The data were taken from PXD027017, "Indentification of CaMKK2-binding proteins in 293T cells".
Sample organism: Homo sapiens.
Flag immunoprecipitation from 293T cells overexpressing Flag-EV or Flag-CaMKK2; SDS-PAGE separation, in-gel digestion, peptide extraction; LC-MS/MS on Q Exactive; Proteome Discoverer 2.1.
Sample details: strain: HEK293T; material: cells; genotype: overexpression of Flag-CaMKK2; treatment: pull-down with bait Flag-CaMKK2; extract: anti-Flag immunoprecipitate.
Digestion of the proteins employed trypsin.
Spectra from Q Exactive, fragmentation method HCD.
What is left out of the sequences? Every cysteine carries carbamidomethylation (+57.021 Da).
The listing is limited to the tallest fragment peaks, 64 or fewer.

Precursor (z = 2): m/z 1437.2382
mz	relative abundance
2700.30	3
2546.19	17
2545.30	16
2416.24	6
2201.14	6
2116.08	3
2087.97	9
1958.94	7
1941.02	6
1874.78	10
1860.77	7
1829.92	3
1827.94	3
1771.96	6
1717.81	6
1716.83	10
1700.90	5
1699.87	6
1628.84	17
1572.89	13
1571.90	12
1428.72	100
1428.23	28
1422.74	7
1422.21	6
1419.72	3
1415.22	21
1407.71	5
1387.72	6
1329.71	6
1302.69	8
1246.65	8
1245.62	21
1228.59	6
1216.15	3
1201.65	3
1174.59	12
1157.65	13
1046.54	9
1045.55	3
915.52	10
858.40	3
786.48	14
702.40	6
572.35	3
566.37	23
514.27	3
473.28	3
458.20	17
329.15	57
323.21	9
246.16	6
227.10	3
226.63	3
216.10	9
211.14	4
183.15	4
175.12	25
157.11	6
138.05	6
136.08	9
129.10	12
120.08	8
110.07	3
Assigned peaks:
mz,ion
120.08,Imm-F
157.11,y1-H2O+
175.12,y1+
216.10,internal-SQ
246.16,y2+
329.15,b3+
458.20,b4+
473.28,y4+
572.35,y5+
786.48,y7+
915.52,y8+
1046.54,b9+
1157.65,y10+
1174.59,b10+
1228.59,b11-NH3+
1245.62,b11+
1387.72,y12+
1428.23,parent-H2O++
1428.72,parent-NH3++
1628.84,y15+
1699.87,y16+
1716.83,b16+
1827.94,y17+
1829.92,b17+
1941.02,y18+
1958.94,b18+
2087.97,b19+
2201.14,y20+
2416.24,y22+
2545.30,y23+
2700.30,y25-NH3+
Proposed sequence: RGDESQFLLQAPGSTELEELTVQVAR (99%)
Modifications: none
Mass error: +1.8 ppm
Backbone bonds with an ion: 16 of 25
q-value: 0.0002
Source protein: Cilia- and flagella-associated protein 298 (CFAP298, P57076)
Residues: 8-33
Neutral mass: 2872.462 Da